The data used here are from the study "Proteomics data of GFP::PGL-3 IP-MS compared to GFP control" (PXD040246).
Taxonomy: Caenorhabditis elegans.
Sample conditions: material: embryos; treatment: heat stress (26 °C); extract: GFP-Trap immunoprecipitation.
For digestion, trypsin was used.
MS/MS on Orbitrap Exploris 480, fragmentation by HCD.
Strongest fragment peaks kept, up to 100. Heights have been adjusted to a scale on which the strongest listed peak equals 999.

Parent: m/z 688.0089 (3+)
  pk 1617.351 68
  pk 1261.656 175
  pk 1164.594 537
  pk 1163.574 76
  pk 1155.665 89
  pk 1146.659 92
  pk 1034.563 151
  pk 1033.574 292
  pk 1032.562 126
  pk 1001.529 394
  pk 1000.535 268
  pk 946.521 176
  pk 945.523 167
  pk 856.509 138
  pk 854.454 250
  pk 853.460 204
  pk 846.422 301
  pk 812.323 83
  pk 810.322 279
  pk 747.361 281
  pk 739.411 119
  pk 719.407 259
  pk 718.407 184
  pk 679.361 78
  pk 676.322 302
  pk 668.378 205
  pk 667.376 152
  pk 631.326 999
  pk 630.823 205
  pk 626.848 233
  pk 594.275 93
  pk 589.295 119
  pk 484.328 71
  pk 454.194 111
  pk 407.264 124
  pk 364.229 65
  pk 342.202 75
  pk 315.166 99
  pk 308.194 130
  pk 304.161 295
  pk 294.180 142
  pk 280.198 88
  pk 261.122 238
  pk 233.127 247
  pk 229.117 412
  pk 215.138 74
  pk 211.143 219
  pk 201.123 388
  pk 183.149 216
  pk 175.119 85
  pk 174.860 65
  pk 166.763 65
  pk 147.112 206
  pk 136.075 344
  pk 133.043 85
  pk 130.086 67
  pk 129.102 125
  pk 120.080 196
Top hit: TAC[Carbamidomethyl]FAC[Carbamidomethyl]VPPLVVASGIDER
Reliability: fairly high
PTMs: carbamidomethylation on C3 and carbamidomethylation on C6 | Intensity explained: 21% | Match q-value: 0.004 | Neutral mass: 2061.005 Da | Order taken from the database: T1-V7, P8-V11, G15-D17
Annotated peaks:
m/z 120.080: imm. F
m/z 133.043: imm. C(cam)
m/z 175.119: y1
m/z 304.161: y2
m/z 589.295: y5
m/z 626.848: y12^2+
m/z 667.376: y13-H2O^2+
m/z 676.322: y6
m/z 747.361: y7
m/z 810.322: b7
m/z 846.422: y8